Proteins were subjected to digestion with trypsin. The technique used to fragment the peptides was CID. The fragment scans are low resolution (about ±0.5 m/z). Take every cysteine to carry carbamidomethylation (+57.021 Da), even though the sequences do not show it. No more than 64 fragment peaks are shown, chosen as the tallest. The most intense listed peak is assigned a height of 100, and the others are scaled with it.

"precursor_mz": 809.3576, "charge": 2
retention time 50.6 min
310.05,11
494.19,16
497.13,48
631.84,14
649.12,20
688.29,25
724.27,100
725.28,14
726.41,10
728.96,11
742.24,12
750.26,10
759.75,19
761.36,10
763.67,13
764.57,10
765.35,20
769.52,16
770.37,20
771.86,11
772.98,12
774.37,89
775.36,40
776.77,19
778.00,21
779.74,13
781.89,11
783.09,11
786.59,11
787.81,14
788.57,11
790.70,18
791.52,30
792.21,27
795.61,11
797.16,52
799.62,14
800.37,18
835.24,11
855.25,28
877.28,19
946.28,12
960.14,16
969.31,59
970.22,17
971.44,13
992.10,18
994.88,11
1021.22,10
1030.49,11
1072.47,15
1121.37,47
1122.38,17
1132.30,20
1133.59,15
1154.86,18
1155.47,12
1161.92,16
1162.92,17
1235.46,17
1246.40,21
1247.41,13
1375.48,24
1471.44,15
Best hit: LEENYNMN[Deamidated]DALYK
Reliability: fairly high, 95%
Mods: deamidation on N8; Formula: C70H104N16O26S; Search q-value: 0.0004; Measured neutral mass: 1616.701 Da; Order not fixed by the main ion series: L1-E2, N8-D9, A10-L11
Ions assigned: y2 at 310.05; y4 at 494.19; b5 at 649.12; y11^2 at 688.29; y6 at 724.27; y6 isotope at 725.28; parent-H2O^2 at 800.37; y7 at 855.25; b7-NH3 at 877.28; y8 at 969.31; y8 isotope at 970.22; y9 at 1132.30; y10 at 1246.40; y10 isotope at 1247.41; y11 at 1375.48; b12 at 1471.44